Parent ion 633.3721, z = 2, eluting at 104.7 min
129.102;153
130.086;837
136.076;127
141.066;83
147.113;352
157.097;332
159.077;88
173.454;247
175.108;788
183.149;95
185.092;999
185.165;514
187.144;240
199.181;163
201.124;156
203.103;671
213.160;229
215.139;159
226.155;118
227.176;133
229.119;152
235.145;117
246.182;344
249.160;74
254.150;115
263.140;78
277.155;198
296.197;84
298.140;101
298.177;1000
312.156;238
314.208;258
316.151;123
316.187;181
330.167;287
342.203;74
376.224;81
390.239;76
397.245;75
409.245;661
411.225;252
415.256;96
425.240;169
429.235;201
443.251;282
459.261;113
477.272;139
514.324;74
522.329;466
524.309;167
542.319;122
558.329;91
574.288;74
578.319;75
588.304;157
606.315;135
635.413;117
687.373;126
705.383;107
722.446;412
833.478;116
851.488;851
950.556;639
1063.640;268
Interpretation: TTLVESILYVK
Posterior probability: 0.99
PTMs: none | Chemical formula: C59H100N12O18 | Monoisotopic mass: 1264.7279 Da | Precursor mass error: +1.4 ppm | Bond coverage: 9 of 10 | Precursor neutral mass: 1264.730 Da | Residues whose order the peaks leave open: none
Ion assignments: 129.102 = y1-H2O; 130.086 = y1-NH3; 136.076 = Y immonium; 147.113 = y1; 175.108 = a2; 185.092 = b2-H2O; 185.165 = internal LV-CO; 187.144 = internal TL-CO; 199.181 = internal IL-CO; 201.124 = internal SI; 203.103 = b2; 213.160 = internal LV; 215.139 = internal TL; 227.176 = internal IL; 229.119 = internal VE; 235.145 = internal YV-CO; 246.182 = y2; 249.160 = internal LY-CO; 263.140 = internal YV; 277.155 = internal LY; 296.197 = internal TLV-H2O; 298.140 = internal VES-H2O; 298.177 = b3-H2O; 312.156 = internal ESI-H2O; 314.208 = internal TLV; 316.151 = internal VES; 316.187 = b3; 330.167 = internal ESI; 342.203 = internal LVE; 376.224 = internal LYV; 390.239 = internal ILY; 397.245 = b4-H2O; 409.245 = y3; 415.256 = b4; 429.235 = internal LVES; 443.251 = internal TLVE; 477.272 = internal SILY; 522.329 = y4; 635.413 = y5; 722.446 = y6; 833.478 = y7-H2O; 851.488 = y7; 950.556 = y8; 1063.640 = y9

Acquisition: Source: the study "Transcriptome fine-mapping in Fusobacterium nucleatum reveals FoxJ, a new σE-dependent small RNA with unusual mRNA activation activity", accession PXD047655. The sample was obtained from Fusobacterium nucleatum subsp. nucleatum ATCC 23726. Recorded for this sample: strain: ATCC 23726; material: cells; genome: NZ_CP028109.1. Enzyme used for proteolysis: trypsin. Which instrument and fragmentation? Orbitrap Fusion and HCD.